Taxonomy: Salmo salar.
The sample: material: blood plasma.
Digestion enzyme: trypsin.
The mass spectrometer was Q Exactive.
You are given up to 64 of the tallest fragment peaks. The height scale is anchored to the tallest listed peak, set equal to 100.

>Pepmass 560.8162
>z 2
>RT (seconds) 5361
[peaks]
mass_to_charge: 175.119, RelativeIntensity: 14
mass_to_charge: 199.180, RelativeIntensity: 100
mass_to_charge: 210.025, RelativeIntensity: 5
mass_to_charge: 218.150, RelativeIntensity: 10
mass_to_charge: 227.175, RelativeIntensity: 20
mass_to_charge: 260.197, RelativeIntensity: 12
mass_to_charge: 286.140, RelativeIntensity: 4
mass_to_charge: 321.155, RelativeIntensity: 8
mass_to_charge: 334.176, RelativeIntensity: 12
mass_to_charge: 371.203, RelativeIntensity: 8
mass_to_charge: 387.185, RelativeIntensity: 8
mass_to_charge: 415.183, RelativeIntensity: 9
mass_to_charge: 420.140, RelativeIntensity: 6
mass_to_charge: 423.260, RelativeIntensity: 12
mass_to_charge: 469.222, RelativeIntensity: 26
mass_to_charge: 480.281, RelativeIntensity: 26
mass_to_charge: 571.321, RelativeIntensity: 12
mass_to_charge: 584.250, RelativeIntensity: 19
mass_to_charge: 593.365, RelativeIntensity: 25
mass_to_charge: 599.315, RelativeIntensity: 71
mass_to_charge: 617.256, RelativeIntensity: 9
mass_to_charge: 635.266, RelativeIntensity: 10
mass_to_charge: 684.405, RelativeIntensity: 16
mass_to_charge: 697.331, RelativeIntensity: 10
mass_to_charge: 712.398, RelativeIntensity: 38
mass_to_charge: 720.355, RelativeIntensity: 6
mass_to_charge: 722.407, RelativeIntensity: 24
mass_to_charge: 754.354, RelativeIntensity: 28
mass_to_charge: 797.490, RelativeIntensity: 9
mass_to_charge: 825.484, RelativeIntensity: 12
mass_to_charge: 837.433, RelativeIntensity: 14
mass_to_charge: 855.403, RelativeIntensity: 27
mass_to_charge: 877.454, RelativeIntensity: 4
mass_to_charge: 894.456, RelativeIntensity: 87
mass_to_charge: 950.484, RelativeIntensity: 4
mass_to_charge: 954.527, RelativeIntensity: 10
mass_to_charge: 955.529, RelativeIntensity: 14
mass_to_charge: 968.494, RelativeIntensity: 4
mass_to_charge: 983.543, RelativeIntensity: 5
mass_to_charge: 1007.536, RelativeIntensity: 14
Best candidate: LLGN(deam)ELGYLK
How sure: 0.99
Mods: deamidation on N4
Precursor error: +0.2 ppm
Matched intensity: 48%
Bonds covered: 8 of 9
Measured neutral mass: 1119.618 Da
Identified fragments: a2 = 199.180 | y8 = 894.456 | y4 = 480.281 | y5 = 593.365 | y6 = 722.407 | b2 = 227.175 | y7 = 837.433 | y9 = 1007.536 | internal-LGY = 334.176 | y3 = 423.260 | y2 = 260.197 | internal-LGN(deam)E = 415.183 | internal-LGN(deam) = 286.140